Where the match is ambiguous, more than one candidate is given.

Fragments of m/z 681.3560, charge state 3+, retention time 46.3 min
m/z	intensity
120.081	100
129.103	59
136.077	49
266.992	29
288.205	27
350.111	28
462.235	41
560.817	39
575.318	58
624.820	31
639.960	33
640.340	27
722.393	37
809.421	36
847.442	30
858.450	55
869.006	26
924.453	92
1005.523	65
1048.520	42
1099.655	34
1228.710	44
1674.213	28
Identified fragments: y4 at 462.235; y5 +L at 575.318; y6 +F at 722.393; y7 +S at 809.421; y8 +D at 924.453; b7 at 858.450; b8 +F at 1005.523; imm(F) at 120.081; imm(Y) at 136.077
Peptide call: YQERPLAFLDSFLTEGR [90%]
Calculated mass: 2041.0269 Da
Bond coverage: 7 of 16
Organism: Acididesulfobacillus acetoxydans
Neutral mass: 2041.046 Da
Stretches of unproven order: Y1-A7, T14-R17

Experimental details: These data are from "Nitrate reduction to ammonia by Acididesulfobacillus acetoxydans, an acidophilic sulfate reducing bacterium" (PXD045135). Organism(s): Acididesulfobacillus acetoxydans. The sample: strain: DSM 29876; material: cells; medium: anoxic basal medium with glycerol and yeast extract; time: mid-exponential phase; treatment: sulfate as electron acceptor (20 mM sulfate). Digestion was done with trypsin. Which instrument and fragmentation? Orbitrap Exploris 480 and HCD.